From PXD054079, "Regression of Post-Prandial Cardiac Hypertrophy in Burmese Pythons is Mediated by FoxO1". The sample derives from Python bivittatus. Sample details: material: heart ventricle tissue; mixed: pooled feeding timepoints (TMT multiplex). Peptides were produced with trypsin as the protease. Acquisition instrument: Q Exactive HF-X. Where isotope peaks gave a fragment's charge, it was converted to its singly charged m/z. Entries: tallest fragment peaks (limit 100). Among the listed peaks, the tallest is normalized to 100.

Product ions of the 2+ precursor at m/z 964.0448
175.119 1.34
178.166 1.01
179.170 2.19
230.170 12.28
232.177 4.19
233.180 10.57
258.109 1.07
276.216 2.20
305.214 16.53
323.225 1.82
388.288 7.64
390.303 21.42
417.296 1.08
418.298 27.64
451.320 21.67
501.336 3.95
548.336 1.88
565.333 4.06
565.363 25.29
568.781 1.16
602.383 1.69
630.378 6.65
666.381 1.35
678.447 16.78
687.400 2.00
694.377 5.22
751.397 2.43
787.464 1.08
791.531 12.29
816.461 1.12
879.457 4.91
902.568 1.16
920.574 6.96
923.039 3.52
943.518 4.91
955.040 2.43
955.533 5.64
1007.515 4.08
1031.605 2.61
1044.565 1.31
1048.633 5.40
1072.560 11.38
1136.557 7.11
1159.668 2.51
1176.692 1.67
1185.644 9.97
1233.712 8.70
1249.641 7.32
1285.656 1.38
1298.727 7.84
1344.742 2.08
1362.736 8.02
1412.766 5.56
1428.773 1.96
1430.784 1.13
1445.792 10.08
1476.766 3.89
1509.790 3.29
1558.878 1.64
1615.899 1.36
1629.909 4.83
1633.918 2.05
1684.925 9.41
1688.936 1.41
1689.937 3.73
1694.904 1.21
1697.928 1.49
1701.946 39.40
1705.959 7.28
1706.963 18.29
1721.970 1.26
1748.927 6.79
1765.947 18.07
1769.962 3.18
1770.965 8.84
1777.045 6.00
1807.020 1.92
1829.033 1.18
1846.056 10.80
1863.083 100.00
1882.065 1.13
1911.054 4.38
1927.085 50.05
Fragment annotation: y1 (451.320), y2 (565.363), y3 (678.447), y4 (791.531), y5 (920.574), y6 (1048.633), y7 (1176.692), y8 (1233.712), y10 (1509.790), b1 (418.298), b2 (565.333), b3 (694.377), b4 (751.397), b5 (879.457), b6 (1007.515), b7 (1136.557), b8 (1249.641), b9 (1362.736), b10 (1476.766), y2-NH3 (548.336), y5-H2O (902.568), y6-NH3 (1031.605), y7-NH3 (1159.668), y10-CH4SO (1445.792), b2-CH4SO (501.336), b3-CH4SO (630.378), b4-CH4SO (687.400), b6-CH4SO (943.518), b7-CH4SO (1072.560), b8-CH4SO (1185.644), b9-CH4SO (1298.727), b10-CH4SO (1412.766), a1 (390.303), a3 (666.381), p-H2O²⁺ (955.040), p-NH3²⁺ (955.533), p (1927.085), intact tag (305.214)
Ranking: {"[TMTpro]-IM[Oxidation]EGQQELLNK[TMTpro]": "99%"}
Monoisotopic mass: 1926.0741 Da
Matched intensity: 52%
Source protein: Lupus La protein (SSB, A0A9F2R6I9)
Protein positions: 318-328